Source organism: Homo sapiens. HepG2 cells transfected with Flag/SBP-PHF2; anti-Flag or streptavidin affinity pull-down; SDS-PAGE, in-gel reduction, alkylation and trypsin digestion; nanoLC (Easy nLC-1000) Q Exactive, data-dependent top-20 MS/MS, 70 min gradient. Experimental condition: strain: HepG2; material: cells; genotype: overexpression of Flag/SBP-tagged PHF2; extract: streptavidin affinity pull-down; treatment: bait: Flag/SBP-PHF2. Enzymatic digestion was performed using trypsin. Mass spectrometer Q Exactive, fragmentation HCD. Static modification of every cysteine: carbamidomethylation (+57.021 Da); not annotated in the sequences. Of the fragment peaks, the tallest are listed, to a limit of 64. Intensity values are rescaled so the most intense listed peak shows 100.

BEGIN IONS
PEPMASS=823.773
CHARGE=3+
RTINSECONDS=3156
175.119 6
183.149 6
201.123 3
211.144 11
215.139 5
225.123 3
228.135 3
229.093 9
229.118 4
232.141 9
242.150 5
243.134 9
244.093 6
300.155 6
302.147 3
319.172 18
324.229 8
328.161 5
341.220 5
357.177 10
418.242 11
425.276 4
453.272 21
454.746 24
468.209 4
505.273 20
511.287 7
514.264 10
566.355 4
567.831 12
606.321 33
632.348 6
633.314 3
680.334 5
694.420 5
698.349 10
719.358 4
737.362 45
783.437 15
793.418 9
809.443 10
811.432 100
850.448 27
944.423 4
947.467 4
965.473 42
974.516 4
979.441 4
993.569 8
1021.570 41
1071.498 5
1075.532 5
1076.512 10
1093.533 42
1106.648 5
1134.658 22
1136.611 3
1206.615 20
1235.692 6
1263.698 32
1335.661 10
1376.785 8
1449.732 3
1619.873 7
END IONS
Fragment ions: 175.119 [y1], 232.141 [y2], 319.172 [y3], 418.242 [y4], 505.273 [y5], 606.321 [y6], 737.362 [y7], 850.448 [y8], 965.473 [y9], 1093.533 [y10], 1206.615 [y11], 1335.661 [y12], 243.134 [b2], 514.264 [b4], 698.349 [b6], 811.432 [b7], 454.746 [b8^2], 1021.570 [b9], 511.287 [b9^2], 1134.658 [b10], 567.831 [b10^2], 1263.698 [b11], 632.348 [b11^2], 1376.785 [b12], 1619.873 [b14], 302.147 [y3-17], 719.358 [y7-18], 947.467 [y9-18], 1076.512 [y10-17], 225.123 [b2-18], 680.334 [b6-18], 793.418 [b7-18], 974.516 [b17-17^2], 215.139 [a2], 783.437 [a7], 993.569 [a9], 183.149 [internal LP-28], 201.123 [internal SL], 211.144 [internal LP], 229.118 [internal DI], 242.150 [internal LQ], 244.093 [internal QD], 324.229 [internal LPL], 357.177 [internal LQD], 453.272 [internal PLLE], 566.355 [internal PLLEL]
Proposed sequence: [Formyl]-TLRDPSLPLLELQDIMTSVSGR
Conf.: 85%
Calculated mass: 2468.2945 Da | Share of listed intensity explained: 89% | Protein match: Acetyl-CoA carboxylase 1 (ACACA, Q13085) | Protein positions: 888-909 | Species: Homo sapiens | Precursor neutral mass: 2468.297 Da